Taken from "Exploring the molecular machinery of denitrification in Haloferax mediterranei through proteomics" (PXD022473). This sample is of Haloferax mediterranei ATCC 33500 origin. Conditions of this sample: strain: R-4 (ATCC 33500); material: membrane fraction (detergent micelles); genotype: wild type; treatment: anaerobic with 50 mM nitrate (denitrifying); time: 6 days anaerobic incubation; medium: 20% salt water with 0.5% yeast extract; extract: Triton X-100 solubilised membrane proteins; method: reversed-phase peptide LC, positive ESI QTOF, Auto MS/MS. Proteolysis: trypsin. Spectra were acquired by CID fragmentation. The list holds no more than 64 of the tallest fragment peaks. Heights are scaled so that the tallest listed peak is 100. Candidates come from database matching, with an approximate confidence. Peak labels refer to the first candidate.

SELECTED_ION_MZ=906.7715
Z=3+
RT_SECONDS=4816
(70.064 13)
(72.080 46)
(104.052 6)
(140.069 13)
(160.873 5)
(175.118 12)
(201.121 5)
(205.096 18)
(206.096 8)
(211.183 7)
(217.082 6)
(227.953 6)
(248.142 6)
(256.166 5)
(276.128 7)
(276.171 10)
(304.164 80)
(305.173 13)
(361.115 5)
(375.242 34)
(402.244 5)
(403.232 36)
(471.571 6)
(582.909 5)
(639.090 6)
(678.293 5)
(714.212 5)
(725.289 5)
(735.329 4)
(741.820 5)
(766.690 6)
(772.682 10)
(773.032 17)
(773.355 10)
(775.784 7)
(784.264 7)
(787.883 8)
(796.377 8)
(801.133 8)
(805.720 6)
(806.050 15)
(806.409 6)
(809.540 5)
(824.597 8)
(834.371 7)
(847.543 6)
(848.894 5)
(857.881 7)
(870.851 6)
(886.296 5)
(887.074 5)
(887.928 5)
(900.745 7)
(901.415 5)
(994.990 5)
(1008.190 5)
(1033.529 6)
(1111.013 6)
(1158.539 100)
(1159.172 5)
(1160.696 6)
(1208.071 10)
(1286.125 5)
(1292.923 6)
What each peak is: P immonium at 70.064, V immonium at 72.080, y1 at 175.118, b2 at 205.096, int TD at 217.082, int GVV at 256.166, a3 at 276.171, b3 at 304.164, y3 at 402.244, b4 at 403.232, y21(3+) at 805.720, y21(3+)+i at 806.050, y6 at 806.409, b15-H2O(2+) at 834.371, y17(2+) at 994.990, y9 at 1033.529, y20(2+) at 1158.539, y21(2+) at 1208.071, y23(2+) at 1286.125
Proposed peptide: FGVVPDDELRPTDEDGAVQFENLR
Estimated confidence: 0.90
Intensity explained: 54%
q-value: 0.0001
Species: Haloferax mediterranei
Order not fixed by the main ion series: P5-D7, E8-D15, G16-V18, Q19-E21, N22-L23